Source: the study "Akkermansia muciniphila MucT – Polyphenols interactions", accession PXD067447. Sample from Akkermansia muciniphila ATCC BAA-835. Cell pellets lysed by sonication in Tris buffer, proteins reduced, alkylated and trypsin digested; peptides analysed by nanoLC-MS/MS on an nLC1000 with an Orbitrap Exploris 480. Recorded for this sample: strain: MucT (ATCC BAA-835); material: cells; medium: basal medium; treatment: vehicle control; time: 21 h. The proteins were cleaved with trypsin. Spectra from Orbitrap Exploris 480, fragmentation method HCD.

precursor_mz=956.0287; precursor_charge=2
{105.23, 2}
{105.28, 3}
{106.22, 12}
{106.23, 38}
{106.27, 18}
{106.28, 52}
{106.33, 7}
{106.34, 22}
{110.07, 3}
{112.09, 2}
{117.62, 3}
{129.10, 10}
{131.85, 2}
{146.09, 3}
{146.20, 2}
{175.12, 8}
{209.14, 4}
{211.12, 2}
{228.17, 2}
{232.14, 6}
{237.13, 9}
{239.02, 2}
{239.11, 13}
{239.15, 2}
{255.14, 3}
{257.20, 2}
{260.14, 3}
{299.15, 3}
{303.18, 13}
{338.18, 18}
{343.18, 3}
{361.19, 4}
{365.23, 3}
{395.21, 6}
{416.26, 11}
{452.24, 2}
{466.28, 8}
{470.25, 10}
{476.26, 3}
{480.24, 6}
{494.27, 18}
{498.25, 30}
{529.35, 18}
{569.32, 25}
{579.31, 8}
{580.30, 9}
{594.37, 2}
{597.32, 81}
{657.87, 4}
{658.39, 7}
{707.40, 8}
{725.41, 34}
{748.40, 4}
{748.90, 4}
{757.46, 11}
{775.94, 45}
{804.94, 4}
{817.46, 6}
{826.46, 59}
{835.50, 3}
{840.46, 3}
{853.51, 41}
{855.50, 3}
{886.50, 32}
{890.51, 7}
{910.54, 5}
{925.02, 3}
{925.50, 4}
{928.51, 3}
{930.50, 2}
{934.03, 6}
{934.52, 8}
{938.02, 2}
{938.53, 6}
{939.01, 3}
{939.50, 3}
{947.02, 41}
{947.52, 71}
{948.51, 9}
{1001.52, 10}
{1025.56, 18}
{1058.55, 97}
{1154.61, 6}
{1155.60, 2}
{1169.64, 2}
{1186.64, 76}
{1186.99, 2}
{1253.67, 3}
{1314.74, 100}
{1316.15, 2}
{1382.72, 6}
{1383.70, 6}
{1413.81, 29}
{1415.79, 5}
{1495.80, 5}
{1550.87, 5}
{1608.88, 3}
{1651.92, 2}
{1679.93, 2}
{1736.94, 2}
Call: MKTHVKKGDEVEIIAGR
Assignment confidence: 99%
Next best: none
PTMs: none
Calculated monoisotopic mass: 1910.0408 Da
Precursor mass error: +1.1 ppm
From protein: Large ribosomal subunit protein uL24 (rplX, B2UQM2)
Organism: Akkermansia muciniphila
Stretches of unproven order: none
Peak assignments: 175.12 -> y1, 232.14 -> y2, 303.18 -> y3, 416.26 -> y4, 529.35 -> y5, 658.39 -> y6, 757.46 -> y7, 886.50 -> y8, 1001.52 -> y9, 1058.55 -> y10, 1186.64 -> y11, 1314.74 -> y12, 657.87 -> y12 2+, 1413.81 -> y13, 707.40 -> y13 2+, 1550.87 -> y14, 775.94 -> y14 2+, 1651.92 -> y15, 826.46 -> y15 2+, 890.51 -> y16 2+, 260.14 -> b2, 361.19 -> b3, 498.25 -> b4, 597.32 -> b5, 725.41 -> b6, 853.51 -> b7, 910.54 -> b8, 1025.56 -> b9, 1154.61 -> b10, 1253.67 -> b11, 1382.72 -> b12, 1495.80 -> b13, 748.40 -> b13 2+, 1608.88 -> b14, 804.94 -> b14 2+, 1679.93 -> b15, 840.46 -> b15 2+, 1736.94 -> b16, 817.46 -> y15-H2O 2+, 343.18 -> b3-H2O, 480.24 -> b4-H2O, 579.31 -> b5-H2O, 580.30 -> b5-NH3, 835.50 -> b7-H2O, 470.25 -> a4, 569.32 -> a5, 947.02 -> precursor-H2O 2+, 947.52 -> precursor-NH3 2+, 209.14 -> internal-HV-CO, 211.12 -> internal-TH-CO, 228.17 -> internal-VK, 237.13 -> internal-HV, 239.11 -> internal-TH, 257.20 -> internal-KK, 338.18 -> internal-THV, 365.23 -> internal-HVK, 466.28 -> internal-KTHV, 110.07 -> imm H, 112.09 -> imm R-NH3, 748.90 -> b13 2+ M+1